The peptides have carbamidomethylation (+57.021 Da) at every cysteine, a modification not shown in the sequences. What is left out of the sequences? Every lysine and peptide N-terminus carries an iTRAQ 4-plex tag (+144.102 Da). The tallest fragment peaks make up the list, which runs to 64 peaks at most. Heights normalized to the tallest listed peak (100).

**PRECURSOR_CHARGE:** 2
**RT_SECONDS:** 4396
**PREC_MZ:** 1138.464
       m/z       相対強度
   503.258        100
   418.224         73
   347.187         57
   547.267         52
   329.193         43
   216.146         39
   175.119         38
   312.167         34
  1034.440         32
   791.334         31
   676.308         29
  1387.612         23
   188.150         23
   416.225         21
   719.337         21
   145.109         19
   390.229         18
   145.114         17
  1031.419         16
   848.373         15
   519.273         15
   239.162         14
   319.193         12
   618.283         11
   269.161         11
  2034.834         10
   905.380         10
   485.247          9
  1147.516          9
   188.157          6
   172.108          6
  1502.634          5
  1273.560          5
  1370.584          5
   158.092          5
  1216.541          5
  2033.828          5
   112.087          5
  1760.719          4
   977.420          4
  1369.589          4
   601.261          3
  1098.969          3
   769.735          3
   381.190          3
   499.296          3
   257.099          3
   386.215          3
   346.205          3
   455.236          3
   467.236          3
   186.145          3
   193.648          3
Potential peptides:
  AMAEEDNGS(ph)IGEETDSSPGR - secure
Modified residues: phosphorylation on S9 | Calculated monoisotopic mass: 2274.9070 Da | Intensity explained: 88% | Backbone bonds with an ion: 17 of 19 | Species: Mus musculus | Residues whose order the peaks leave open: G8-S9, P18-G19
Peak annotations:
112.087  immonium R-17
145.109  cleaved tag
158.092  y1-17
175.119  y1
188.150  a1
216.146  b1
312.167  y3-17
319.193  a2
329.193  y3
347.187  b2
390.229  a3
416.225  y4
418.224  b3
485.247  y5-18
503.258  y5
519.273  a4
547.267  b4
601.261  y6-17
618.283  y6
676.308  b5
719.337  y7
791.334  b6
848.373  y8
905.380  b7
977.420  y9
1031.419  b9-98
1034.440  y10
1147.516  y11
1216.541  y12-98
1273.560  y13-98
1387.612  y14-98
1502.634  y15-98
1760.719  y17-98

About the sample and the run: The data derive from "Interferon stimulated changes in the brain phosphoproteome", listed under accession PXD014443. Organism: Mus musculus. Sample conditions: material: primary astrocytes; extract: singly phosphorylated peptides; fraction: 2. Proteins were subjected to digestion with trypsin. Acquisition instrument: Q Exactive.